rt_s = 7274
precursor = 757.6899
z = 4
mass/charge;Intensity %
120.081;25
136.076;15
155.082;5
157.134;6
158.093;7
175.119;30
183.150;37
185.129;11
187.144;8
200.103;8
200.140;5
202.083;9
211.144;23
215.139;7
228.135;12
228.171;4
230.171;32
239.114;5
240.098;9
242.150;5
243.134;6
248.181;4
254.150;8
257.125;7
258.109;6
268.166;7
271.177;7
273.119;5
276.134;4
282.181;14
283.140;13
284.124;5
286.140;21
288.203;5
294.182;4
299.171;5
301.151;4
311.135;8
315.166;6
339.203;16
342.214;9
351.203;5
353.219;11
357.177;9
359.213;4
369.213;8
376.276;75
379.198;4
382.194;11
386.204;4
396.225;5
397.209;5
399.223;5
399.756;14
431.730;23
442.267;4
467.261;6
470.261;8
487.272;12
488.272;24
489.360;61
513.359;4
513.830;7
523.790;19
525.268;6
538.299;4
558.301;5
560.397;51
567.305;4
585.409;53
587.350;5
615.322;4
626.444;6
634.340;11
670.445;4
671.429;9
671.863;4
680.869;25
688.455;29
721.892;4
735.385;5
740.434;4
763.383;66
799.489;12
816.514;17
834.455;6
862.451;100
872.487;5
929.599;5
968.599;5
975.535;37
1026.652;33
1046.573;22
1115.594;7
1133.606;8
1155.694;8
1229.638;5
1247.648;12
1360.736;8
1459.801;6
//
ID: (tmt)-EQFEVLASNLVQATIEPIQQALK(tmt) (prob. 99%)
Modifications: a TMT 6/10/11-plex tag on the N-terminus and a TMT 6/10/11-plex tag on K23; Calculated monoisotopic mass: 3026.7058 Da; Bonds covered: 19 of 22; Precursor neutral mass: 3026.730 Da
Interpreted peaks: y1 = 376.28, y2 = 489.36, y3 = 560.40, y4 = 688.46, y5 = 816.51, y6 = 929.60, y7 = 1026.65, y7^2+ = 513.83, y8 = 1155.69, b1 = 359.21, b2 = 487.27, b3 = 634.34, b4 = 763.38, b5 = 862.45, b6 = 975.54, b7 = 1046.57, b8 = 1133.61, b9 = 1247.65, b10 = 1360.74, b11 = 1459.80, y4-H2O = 670.45, y4-NH3 = 671.43, y5-NH3 = 799.49, b8-H2O = 1115.59, b9-H2O = 1229.64, a4 = 735.39, a5 = 834.46, int LA-CO = 157.13, int PI-CO = 183.15, int LA = 185.13, int TI-CO = 187.14, int QA = 200.10, int NL-CO = 200.14, int SN = 202.08, int PI = 211.14, int TI = 215.14, int NL = 228.14, int IQ = 242.15, int IE = 243.13, int QQ = 257.13, int ASN = 273.12, int QF = 276.13, int QAT-H2O = 283.14, int VQA = 299.17, int QAT = 301.15, int SNL = 315.17, int PIQ = 339.20, int LASN = 386.20, int PIQQ = 467.26, int PIQQA = 538.30, imm(F) = 120.08, whole tag = 230.17

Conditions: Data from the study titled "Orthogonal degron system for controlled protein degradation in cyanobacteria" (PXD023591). The sample originates from Synechococcus elongatus PCC 7942 = FACHB-805. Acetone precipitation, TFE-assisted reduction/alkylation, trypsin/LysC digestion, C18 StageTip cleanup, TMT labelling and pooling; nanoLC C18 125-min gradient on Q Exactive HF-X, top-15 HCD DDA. The sample: strain: PCC 7942; method: TMT labelling, nanoLC-MS/MS Q Exactive HF-X, HCD DDA; mixed conditions: uninduced, 2 h induced, 4 h induced degron system (3 replicates each). The enzyme used for digestion was trypsin.